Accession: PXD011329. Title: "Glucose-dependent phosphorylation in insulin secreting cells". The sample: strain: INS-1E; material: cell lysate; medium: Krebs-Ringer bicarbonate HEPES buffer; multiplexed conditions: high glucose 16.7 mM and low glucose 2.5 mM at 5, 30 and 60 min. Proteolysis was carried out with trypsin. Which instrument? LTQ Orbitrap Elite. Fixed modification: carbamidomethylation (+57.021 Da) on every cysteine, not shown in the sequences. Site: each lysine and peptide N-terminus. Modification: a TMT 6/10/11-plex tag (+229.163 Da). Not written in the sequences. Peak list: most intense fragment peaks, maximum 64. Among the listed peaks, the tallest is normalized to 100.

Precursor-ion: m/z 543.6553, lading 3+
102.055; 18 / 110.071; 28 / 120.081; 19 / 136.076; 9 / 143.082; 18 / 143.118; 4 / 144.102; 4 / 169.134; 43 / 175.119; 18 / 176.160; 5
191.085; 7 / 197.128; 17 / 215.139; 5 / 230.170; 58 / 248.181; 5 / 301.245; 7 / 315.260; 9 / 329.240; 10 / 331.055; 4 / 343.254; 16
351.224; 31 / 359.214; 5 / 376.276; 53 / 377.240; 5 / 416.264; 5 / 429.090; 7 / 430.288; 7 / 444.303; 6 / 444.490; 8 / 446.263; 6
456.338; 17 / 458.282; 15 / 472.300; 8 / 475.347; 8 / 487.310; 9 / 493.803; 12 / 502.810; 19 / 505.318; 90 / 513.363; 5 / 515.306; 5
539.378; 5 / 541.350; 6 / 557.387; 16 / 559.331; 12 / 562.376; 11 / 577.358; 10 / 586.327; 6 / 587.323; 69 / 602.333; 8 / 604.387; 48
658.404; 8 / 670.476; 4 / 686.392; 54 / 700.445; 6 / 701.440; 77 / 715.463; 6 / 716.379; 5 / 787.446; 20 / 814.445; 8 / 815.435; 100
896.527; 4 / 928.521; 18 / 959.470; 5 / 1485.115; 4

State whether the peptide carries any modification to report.
The answer is no.

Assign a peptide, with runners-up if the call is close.
1. VEEVELPVEK - confident

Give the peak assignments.
imm(E) at 102.055, int. PV-CO at 169.134, int. PV at 197.128, cleaved tag at 230.170, a1 at 301.245, b1 at 329.240, y4(2+) at 351.224, y1 at 376.276, a2 at 430.288, b2 at 458.282, y2-H2O at 487.310, y2 at 505.318, a3 at 559.331, b3 at 587.323, y3 at 604.387, b4 at 686.392, y4 at 701.440, b5 at 815.435, b6 at 928.521

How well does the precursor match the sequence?
Compared with the calculated m/z (543.6552), the error amounts to +0.1 ppm.

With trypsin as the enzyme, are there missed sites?
None present.

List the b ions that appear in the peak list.
b1, b2, b3, b4, b5 and b6.

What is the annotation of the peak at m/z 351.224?
That's y4(2+) at m/z 351.224, in other words the last 4 residues (PVEK), charge 2+.